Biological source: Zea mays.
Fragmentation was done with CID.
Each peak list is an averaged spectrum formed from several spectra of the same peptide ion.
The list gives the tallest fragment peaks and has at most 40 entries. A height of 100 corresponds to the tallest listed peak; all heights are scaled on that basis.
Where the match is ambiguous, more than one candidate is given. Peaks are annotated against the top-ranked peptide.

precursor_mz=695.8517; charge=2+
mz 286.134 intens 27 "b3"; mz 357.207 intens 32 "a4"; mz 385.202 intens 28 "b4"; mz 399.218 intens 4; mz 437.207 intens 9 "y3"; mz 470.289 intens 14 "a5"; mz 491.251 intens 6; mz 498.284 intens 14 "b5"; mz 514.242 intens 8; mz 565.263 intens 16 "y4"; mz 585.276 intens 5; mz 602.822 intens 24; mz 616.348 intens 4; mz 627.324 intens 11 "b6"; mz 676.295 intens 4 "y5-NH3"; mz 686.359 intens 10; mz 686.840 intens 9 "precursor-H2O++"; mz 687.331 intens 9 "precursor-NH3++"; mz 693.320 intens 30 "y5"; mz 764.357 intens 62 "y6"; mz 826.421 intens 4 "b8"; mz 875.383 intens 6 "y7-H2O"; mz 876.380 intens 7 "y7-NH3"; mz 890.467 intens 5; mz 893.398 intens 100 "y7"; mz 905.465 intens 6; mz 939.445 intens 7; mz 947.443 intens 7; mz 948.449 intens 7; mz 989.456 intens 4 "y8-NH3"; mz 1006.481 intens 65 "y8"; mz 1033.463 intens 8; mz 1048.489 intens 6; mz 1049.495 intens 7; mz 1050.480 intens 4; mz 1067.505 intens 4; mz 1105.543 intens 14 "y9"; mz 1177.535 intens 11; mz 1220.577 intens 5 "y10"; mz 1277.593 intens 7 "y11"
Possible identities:
  LGDVIEAQQFDR: almost certain, 99%
Modifications: none
Chemical formula: C60H95N17O21
Calculated monoisotopic mass: 1389.6888 Da
Share of listed intensity explained: 78%
Bonds covered: 9 of 11
Stretches of unproven order: F10-R12